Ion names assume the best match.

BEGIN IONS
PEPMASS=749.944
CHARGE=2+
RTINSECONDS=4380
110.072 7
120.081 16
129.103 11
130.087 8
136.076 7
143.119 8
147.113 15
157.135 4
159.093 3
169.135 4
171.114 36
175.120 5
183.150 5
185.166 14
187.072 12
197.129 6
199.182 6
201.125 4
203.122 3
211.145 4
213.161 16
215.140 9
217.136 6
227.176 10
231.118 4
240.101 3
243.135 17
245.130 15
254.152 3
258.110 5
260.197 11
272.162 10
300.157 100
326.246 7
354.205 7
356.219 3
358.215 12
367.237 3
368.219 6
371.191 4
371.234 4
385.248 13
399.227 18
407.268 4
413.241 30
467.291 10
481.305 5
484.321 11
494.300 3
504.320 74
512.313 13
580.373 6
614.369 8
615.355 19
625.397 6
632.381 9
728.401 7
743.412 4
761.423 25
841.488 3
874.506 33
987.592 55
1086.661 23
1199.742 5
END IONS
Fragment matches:
- 300.157: b3
- 504.320: y4
- 987.592: y8
- 171.114: b2
- 874.506: y7
- 413.241: b4
- 761.423: y6
- 1086.661: y9
- 615.355: y5-NH3
- 399.227: int. GELV
- 243.135: int. EL
- 120.081: F immonium
- 213.161: int. LV
- 245.130: int. PF
- 147.113: y1
- 185.166: int. LV-CO
- 512.313: b5
- 385.248: a4
- 358.215: int. PFI
- 187.072: int. GE
- 260.197: y2
- 129.103: y1-H2O
- 272.162: a3
- 227.176: int. LL
- 632.381: y5
- 215.140: int. EL-CO
- 130.087: y1-NH3
- 143.119: a2
- 326.246: int. LVL
- 199.182: int. LL-CO
- 217.136: int. PF-CO
- 625.397: b6
- 1199.742: y10
- 258.110: int. EQ
- 371.191: int. LEQ
- 407.268: y3
- 743.412: y6-H2O
- 356.219: int. LLE
- 494.300: y8++
- 240.101: int. EQ-H2O
Best candidate: LGELVLLEQPFIK (almost certain)
Calculated mass: 1497.8807 Da
Explained intensity: 84%
Backbone bonds with an ion: 11 of 12
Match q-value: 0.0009

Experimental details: Digestion enzyme: trypsin. Fragmentation | HCD.